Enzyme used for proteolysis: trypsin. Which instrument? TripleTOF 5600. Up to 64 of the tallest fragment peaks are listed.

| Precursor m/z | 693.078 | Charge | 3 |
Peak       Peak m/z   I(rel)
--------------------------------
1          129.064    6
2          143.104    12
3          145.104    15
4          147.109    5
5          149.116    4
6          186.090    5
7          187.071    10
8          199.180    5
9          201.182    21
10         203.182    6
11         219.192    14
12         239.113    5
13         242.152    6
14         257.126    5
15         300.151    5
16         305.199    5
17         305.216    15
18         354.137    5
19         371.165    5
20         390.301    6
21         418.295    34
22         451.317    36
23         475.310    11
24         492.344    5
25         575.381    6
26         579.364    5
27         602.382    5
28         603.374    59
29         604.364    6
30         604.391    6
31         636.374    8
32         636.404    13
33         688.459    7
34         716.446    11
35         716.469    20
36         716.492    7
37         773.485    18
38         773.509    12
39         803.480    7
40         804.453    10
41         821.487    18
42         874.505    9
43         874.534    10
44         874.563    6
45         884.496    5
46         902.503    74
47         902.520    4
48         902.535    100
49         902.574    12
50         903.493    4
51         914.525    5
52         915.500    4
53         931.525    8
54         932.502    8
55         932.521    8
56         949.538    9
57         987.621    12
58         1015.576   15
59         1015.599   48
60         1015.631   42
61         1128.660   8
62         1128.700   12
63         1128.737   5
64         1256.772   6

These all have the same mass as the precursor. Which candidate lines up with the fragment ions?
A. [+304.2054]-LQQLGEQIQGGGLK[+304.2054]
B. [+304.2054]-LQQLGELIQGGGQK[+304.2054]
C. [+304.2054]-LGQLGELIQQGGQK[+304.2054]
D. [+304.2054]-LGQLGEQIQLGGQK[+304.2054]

Option C, [+304.2054]-LGQLGELIQQGGQK[+304.2054]. b and y ion matches: 2 for A, 3 for B, 13 for C and 8 for D.

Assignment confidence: 0.99
Peak assignments:
b3: 603.374
b7: 1015.599
y1: 451.317
b1: 418.295
b4: 716.469
b5: 773.485
y5: 821.487
y3: 636.404
a7: 987.621
b8: 1128.700
b2: 475.310
a6: 874.534
y5-NH3: 804.453
y6: 949.538
y6-NH3: 932.502
a1: 390.301
a3: 575.381
b9: 1256.772
internal QQGG: 371.165
b6: 902.520